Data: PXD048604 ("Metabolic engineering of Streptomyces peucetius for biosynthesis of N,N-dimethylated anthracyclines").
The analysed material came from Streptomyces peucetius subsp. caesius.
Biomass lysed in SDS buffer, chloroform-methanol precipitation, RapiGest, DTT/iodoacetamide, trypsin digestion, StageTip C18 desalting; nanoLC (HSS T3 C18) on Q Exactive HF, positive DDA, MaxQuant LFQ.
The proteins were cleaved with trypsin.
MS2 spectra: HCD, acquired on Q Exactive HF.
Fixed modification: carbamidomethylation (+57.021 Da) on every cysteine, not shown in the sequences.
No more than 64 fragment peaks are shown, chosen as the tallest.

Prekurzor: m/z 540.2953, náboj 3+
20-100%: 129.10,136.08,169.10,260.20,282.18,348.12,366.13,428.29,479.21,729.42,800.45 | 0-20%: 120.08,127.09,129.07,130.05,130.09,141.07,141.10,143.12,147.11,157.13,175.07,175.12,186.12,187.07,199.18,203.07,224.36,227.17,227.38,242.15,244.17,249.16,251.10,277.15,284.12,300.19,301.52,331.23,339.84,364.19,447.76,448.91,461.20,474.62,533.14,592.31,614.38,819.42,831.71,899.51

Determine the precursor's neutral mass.
1617.864 Da. Working: subtract the proton mass 1.00728 from the m/z, then multiply by 3.

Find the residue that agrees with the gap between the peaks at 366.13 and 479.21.
The residue mass of leucine or isoleucine (L/I) is 113.08, which matches the gap of 113.08.

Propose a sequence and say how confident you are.
1. DSYLLQVADSVPALK	0.99

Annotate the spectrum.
{"147.11": "y1 +K", "260.20": "y2 +L", "331.23": "y3 +A", "428.29": "y4 +P", "614.38": "y6 +SV", "729.42": "y7 +D", "800.45": "y8 +A", "899.51": "y9 +V", "203.07": "b2 +DS", "366.13": "b3 +Y", "479.21": "b4 +L", "592.31": "b5 +L", "819.42": "b7 +QV", "129.10": "y1-H2O", "130.09": "y1-NH3", "348.12": "b3-H2O", "461.20": "b4-H2O", "175.07": "a2", "141.10": "int. PA-CO", "169.10": "int. PA", "187.07": "int. AD", "199.18": "int. LL-CO", "227.17": "int. LL", "242.15": "int. LQ", "249.16": "int. YL-CO", "251.10": "int. SY", "277.15": "int. YL", "282.18": "int. PAL", "364.19": "int. SYL", "136.08": "imm. Y"}

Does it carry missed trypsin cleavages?
The peptide contains none.

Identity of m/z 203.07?
At m/z 203.07: b2, corresponding to the first 2 residues (DS), charge 1+.

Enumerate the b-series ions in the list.
b2, b3, b4, b5 and b7.